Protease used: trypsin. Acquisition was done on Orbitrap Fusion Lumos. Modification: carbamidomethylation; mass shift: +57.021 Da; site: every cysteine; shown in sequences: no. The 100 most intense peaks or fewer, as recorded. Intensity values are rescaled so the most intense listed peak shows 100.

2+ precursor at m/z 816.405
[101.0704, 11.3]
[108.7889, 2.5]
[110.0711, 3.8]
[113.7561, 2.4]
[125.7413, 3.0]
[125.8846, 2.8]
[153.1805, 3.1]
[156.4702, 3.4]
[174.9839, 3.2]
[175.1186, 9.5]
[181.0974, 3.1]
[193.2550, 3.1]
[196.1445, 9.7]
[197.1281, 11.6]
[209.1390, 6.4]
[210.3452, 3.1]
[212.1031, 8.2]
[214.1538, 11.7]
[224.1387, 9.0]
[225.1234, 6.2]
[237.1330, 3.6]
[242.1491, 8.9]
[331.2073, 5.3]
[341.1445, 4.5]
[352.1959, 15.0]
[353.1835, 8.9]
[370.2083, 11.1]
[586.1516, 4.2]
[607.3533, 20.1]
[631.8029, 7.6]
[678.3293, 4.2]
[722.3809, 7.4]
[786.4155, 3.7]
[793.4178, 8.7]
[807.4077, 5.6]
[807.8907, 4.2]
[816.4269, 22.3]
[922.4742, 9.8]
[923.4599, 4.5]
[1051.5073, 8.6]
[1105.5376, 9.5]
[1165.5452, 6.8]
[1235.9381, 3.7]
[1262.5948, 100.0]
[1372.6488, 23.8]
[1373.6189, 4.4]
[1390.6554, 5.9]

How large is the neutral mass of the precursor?
Computed: 1630.795 Da. Method: (m/z − 1.00728) × 2.

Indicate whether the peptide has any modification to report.
No, none to report.

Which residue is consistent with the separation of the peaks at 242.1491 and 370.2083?
They sit 128.0592 apart, and that matches glutamine (Q) (residue mass 128.0586).

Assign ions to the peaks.
175.1186 [y1] | 331.2073 [y3] | 607.3533 [y5] | 722.3809 [y6] | 793.4178 [y7] | 1051.5073 [y9] | 1165.5452 [y10] | 1262.5948 [y11] | 631.8029 [y11^2+] | 1390.6554 [y12] | 242.1491 [b2] | 370.2083 [b3] | 1372.6488 [y12-H2O] | 1373.6189 [y12-NH3] | 224.1387 [b2-H2O] | 225.1234 [b2-NH3] | 352.1959 [b3-H2O] | 353.1835 [b3-NH3] | 101.0704 [a1] | 214.1538 [a2] | 807.8907 [precursor-NH3^2+] | 212.1031 [internal-PN] | 341.1445 [internal-PNE]

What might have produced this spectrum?
QLQPNEEADYLGVR, probability 0.99

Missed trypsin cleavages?
Count: 0.

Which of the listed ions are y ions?
y1, y3, y5, y6, y7, y9, y10, y11 and y12.

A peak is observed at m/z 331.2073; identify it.
m/z 331.2073 is y3: the last 3 residues (GVR), charge 1+.